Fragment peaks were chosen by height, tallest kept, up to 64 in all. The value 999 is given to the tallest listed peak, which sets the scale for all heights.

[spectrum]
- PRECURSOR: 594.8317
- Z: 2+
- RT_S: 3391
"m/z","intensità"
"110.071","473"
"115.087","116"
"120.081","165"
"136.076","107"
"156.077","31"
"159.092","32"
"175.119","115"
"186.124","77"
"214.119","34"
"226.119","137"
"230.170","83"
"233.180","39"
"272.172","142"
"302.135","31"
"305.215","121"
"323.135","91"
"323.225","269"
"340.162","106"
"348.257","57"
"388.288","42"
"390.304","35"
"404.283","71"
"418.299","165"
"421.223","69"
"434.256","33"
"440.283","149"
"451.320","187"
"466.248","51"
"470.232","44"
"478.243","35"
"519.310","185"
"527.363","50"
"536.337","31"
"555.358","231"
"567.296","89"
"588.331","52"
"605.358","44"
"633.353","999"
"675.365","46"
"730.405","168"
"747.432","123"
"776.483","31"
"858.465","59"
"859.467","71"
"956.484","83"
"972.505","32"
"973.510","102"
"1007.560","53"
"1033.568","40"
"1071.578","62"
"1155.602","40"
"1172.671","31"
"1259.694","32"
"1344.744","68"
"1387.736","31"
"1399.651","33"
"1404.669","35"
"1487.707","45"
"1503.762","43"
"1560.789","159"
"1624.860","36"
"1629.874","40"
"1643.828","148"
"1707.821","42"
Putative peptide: [TMTpro]-VDNPQNVV, probability 98%
Formula: C45[13C]7H86N12[15N]2O17 | Theoretical neutral mass: 1187.6471 Da | Cleavages seen: 7 of 7 | Precursor neutral mass: 1187.649 Da | Order taken from the database: none
Peaks accounted for: 404.28: b1, 519.31: b2, 633.35: b3, 730.41: b4, 858.47: b5, 972.51: b6, 1071.58: b7, 605.36: a3, 340.16: internal NPQ, 305.22: tag ion

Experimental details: Sample origin: Rattus norvegicus. Experimental condition: material: hippocampus; time: young adult (8 weeks old at start); tmt mix: ethanol gavage and water gavage rats; fraction: 14. Protein cleavage by trypsin. The data come from Q Exactive HF.